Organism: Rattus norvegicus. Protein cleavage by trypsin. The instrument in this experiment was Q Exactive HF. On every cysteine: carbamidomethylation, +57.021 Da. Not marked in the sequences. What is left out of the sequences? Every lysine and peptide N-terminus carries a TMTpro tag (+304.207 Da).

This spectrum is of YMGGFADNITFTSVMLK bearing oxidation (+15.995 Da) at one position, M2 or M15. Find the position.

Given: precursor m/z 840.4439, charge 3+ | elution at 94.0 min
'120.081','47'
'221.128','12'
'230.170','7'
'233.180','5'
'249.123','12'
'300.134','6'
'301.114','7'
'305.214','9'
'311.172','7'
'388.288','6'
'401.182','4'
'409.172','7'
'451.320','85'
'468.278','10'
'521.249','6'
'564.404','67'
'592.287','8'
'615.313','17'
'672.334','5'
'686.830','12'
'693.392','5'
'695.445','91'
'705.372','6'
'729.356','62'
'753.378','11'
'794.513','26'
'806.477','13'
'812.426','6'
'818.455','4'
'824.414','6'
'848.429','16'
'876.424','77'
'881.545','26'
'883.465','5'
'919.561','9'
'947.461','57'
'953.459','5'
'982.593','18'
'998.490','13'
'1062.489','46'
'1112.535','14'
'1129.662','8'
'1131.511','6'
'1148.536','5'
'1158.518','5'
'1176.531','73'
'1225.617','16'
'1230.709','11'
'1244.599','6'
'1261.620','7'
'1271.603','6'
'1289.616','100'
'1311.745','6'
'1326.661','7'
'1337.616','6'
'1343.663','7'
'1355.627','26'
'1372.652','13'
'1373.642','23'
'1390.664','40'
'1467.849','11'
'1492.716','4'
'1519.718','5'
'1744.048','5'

So it is M2: YM[Oxidation]GGFADNITFTSVMLK. Checked against y3 at 695.445, b5 at 876.424 and b9 at 1289.616: M2 fits, no fit for M15.

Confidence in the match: confident
Explained peaks: 120.081 -> imm(F); 221.128 -> internal TF-CO; 249.123 -> internal TF; 301.114 -> internal ADN; 305.214 -> tag ion; 451.320 -> y1; 468.278 -> b1; 564.404 -> y2; 615.313 -> b2; 672.334 -> b3; 695.445 -> y3; 729.356 -> b4; 794.513 -> y4; 812.426 -> b5-CH4SO; 848.429 -> a5; 876.424 -> b5; 881.545 -> y5; 883.465 -> b6-CH4SO; 947.461 -> b6; 982.593 -> y6; 998.490 -> b7-CH4SO; 1062.489 -> b7; 1112.535 -> b8-CH4SO; 1129.662 -> y7; 1148.536 -> a8; 1158.518 -> b8-H2O; 1176.531 -> b8; 1225.617 -> b9-CH4SO; 1230.709 -> y8; 1261.620 -> a9; 1271.603 -> b9-H2O; 1289.616 -> b9; 1326.661 -> b10-CH4SO; 1372.652 -> b10-H2O; 1373.642 -> b10-NH3; 1390.664 -> b10; 1519.718 -> b11-H2O